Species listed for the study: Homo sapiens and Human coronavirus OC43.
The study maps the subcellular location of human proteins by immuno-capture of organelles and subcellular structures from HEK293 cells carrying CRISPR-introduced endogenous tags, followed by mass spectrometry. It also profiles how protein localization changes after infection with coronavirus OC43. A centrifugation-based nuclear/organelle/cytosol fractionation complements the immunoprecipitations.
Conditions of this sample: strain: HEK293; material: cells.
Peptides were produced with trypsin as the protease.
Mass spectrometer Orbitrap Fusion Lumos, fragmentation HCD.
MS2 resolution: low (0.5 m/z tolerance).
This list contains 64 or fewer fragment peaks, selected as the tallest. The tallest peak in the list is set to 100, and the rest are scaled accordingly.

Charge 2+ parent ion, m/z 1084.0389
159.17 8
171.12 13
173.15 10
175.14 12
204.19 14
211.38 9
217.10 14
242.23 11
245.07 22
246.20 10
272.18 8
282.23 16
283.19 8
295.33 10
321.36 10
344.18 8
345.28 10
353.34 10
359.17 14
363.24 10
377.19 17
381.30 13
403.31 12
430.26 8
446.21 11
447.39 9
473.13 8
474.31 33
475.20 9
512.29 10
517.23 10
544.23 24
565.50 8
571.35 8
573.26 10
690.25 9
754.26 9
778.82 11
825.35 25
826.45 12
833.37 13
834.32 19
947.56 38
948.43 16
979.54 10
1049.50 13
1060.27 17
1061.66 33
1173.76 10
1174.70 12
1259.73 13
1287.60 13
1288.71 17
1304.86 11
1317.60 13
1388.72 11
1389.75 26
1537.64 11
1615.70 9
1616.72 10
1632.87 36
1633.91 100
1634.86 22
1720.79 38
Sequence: AGFTASPFTNLLNGSSQPTTR
Reliability: very high
Molecular formula: C94H147N27O32
Theoretical neutral mass: 2166.0705 Da
Precursor error: -3.4 ppm
Bonds covered: 8 of 20
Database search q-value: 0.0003
Source protein: Dual specificity protein phosphatase CDC14A (CDC14A, Q9UNH5)
Protein positions: 506-526
Measured neutral mass: 2166.063 Da
Assigned peaks: 947.56 = y9+; 1632.87 = y15+; 474.31 = y4+; 377.19 = b4+ or y3+; 948.43 = y9+ isotope; 359.17 = b4-H2O+ or y3-H2O+; 1287.60 = y12+; 1317.60 = b13-NH3+; 833.37 = y8+; 175.14 = y1+; 1388.72 = y13+; 1173.76 = y11+; 517.23 = b6-H2O+; 475.20 = y4+ isotope; 430.26 = b5-H2O+